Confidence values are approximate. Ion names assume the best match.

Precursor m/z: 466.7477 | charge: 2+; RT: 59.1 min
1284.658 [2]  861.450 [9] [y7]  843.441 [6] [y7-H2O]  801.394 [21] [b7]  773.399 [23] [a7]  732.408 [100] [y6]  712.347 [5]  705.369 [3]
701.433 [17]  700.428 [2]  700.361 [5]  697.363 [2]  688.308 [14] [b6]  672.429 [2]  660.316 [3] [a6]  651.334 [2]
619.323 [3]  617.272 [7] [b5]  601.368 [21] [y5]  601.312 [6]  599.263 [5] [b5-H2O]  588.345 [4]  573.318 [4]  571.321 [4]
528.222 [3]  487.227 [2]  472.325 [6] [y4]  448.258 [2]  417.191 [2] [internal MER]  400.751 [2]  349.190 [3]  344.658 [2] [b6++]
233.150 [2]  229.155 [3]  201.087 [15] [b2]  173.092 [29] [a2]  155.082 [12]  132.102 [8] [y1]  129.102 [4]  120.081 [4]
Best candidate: AEMERALL
Reliability: firm, 99%
Modifications: none; Calculated mass: 931.4797 Da; Intensity explained: 73%; Backbone bonds with an ion: 7 of 7; From protein: Pleckstrin homology-like domain family B member 1 (PHLDB1, Q86UU1); Location: 748-755; Protein's organism: Homo sapiens; Measured neutral mass: 931.481 Da

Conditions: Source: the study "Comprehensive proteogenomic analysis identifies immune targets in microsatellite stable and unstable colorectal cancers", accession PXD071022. Organism(s): Homo sapiens. Recorded for this sample: material: primary tumor tissue (large intestine); clinical group: colorectal adenocarcinoma; extract: HLA class I peptides (W6/32 immunoprecipitation). The peptides were analyzed without enzymatic digestion. MS used: Orbitrap Ascend.